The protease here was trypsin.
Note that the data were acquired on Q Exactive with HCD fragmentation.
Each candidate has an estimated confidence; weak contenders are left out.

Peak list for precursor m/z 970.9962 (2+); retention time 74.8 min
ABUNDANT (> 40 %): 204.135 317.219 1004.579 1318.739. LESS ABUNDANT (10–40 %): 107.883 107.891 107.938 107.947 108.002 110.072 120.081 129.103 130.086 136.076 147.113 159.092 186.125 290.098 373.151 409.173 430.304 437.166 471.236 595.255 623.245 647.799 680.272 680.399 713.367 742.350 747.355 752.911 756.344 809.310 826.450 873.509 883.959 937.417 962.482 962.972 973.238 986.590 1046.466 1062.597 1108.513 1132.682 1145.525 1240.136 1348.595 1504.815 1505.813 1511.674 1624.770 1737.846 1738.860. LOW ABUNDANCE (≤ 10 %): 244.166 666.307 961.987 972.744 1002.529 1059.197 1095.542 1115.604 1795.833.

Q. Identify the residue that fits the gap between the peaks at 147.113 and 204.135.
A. The difference is 57.022, which corresponds to glycine (G), residue mass 57.021.

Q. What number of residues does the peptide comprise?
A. The peptide has 17 residues.

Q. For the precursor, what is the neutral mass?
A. 1939.978 Da, from (m/z − 1.00728) × 2.

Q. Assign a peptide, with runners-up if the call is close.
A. {"SSDFWGEKPNLSYIIGK": 0.99}

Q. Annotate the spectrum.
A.
120.081: immonium F
129.103: y1-H2O
130.086: y1-NH3
136.076: immonium Y
147.113: y1
159.092: immonium W
186.125: y2-H2O
204.135: y2
290.098: b3
317.219: y3
373.151: internal WGE
409.173: a4
430.304: y4
437.166: b4
595.255: a5
623.245: b5
666.307: b12-NH3++
680.272: b6
680.399: y6
752.911: y13++
756.344: b13++
809.310: b7
826.450: y14++
883.959: y15++
937.417: b8
961.987: parent-H2O++
962.482: parent-NH3++
1004.579: y9
1132.682: y10
1318.739: y12
1504.815: y13
1505.813: y13 isotope
1511.674: b13
1624.770: b14
1737.846: b15
1738.860: b15 isotope

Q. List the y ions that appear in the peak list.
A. y1, y2, y3, y4, y6, y9, y10, y12, y13, y14 and y15.